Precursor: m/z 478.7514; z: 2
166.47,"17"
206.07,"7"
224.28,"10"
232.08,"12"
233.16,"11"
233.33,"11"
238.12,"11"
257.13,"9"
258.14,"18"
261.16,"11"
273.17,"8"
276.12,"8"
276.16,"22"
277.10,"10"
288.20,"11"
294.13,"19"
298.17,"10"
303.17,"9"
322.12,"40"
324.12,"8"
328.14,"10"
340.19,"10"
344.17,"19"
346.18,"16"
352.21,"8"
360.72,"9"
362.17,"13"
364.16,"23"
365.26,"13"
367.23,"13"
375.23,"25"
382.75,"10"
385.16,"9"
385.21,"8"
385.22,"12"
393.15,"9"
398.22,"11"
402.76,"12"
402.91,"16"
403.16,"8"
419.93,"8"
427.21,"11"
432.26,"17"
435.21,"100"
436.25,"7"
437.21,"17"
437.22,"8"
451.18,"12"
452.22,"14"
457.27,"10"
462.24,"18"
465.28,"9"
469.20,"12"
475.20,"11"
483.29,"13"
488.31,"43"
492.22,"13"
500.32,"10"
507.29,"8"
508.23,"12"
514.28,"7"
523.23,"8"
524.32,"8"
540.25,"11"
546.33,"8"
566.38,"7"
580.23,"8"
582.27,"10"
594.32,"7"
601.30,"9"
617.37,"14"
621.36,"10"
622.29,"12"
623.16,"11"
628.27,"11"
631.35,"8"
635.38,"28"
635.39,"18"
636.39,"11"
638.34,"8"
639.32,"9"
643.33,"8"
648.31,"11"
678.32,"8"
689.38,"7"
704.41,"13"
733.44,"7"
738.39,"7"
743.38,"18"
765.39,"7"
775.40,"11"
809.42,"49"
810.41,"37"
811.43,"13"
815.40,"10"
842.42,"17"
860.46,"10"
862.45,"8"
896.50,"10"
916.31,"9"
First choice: FC[Propionamide]FLVEK - 98%
Molecular formula: C46H69N9O11S
Species: Homo sapiens
What each peak is: 258.14 = y2-H2O+, 276.16 = y2+, 294.13 = a2+, 322.12 = b2+, 375.23 = y3+, 435.21 = int(C[Propionamide]FL), 451.18 = b3-H2O+, 469.20 = b3+, 488.31 = y4+, 582.27 = b4+, 617.37 = y5-H2O+, 635.38 = y5+, 809.42 = y6+

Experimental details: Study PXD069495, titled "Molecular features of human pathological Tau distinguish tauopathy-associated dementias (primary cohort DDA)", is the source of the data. Sample source (organism): Homo sapiens. Recorded for this sample: material: cerebral cortex; clinical group: chronic traumatic encephalopathy; extract: sarkosyl-insoluble fraction. Digested with trypsin. Measurements were performed with timsTOF Pro as the instrument.